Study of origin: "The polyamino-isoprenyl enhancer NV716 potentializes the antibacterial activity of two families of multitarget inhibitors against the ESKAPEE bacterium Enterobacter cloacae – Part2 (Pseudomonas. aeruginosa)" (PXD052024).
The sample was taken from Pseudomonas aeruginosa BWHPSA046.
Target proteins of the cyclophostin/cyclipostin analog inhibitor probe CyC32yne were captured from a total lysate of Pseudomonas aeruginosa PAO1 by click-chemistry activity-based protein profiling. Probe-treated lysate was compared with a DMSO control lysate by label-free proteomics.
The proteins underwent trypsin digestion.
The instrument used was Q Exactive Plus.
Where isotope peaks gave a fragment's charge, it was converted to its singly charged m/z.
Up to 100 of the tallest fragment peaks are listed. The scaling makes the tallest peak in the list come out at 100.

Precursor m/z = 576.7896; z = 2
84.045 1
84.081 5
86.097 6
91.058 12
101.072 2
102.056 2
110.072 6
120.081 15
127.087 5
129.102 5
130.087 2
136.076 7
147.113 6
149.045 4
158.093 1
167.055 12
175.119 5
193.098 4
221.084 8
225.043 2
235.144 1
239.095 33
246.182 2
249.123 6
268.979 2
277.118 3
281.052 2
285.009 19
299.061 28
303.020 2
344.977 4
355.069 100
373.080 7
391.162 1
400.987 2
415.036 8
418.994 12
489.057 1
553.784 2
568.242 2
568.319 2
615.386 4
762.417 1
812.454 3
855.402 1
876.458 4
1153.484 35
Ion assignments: 147.113 = y1; 246.182 = y2; 615.386 = y6; 762.417 = y7; 876.458 = y8; 277.118 = b2; 391.162 = b3; 129.102 = y1-H2O; 130.087 = y1-NH3; 249.123 = a2; 84.045 = immonium E-H2O; 84.081 = immonium K-NH3; 86.097 = immonium L/I; 101.072 = immonium Q; 102.056 = immonium E; 120.081 = immonium F
Possible peptides: {"FENM(ox)GAQLVK": "90%"}
Mods: oxidation on M4; Formula: C50H81N13O16S; Cleavages seen: 5 of 9; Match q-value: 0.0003; Protein match: Chaperonin GroEL (groEL, P30718); Organism: Pseudomonas aeruginosa; Order not shown by the fragments: F1-E2, G5-L8